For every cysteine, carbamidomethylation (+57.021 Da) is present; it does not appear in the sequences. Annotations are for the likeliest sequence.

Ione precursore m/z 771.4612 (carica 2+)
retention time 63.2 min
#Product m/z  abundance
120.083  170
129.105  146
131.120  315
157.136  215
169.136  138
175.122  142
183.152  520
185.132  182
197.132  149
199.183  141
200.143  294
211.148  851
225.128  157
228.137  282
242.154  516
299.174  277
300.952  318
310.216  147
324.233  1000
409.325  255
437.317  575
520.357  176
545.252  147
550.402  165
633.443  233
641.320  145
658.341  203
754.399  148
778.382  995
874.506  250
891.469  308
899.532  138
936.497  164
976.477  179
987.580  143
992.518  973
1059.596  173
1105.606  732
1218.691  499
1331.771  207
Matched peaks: 175.122 y1 +R | 778.382 y6 | 891.469 y7 +I | 992.518 y8 +T | 1105.606 y9 +I | 1218.691 y10 +I | 1331.771 y11 +I | 211.148 b2 +IP | 324.233 b3 +I | 437.317 b4 +I | 550.402 b5 +I | 633.443 b6-H2O | 183.152 a2 | 409.325 a4 | 120.083 Imm-F
Suggested sequence: IPIIITIPTFEER
Posterior probability: 99%
PTMs: none | Molecular formula: C73H120N16O20 | Calculated mass: 1540.8865 Da | Bonds covered: 7 of 12 | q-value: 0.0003 | Observed mass: 1540.908 Da | Order taken from the database: I1-P2, P8-E12

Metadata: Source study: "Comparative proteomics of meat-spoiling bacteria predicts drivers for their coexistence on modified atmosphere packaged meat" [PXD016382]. The protein sample was treated with trypsin for digestion. Instrument: Q Exactive HF-X (fragmentation by HCD).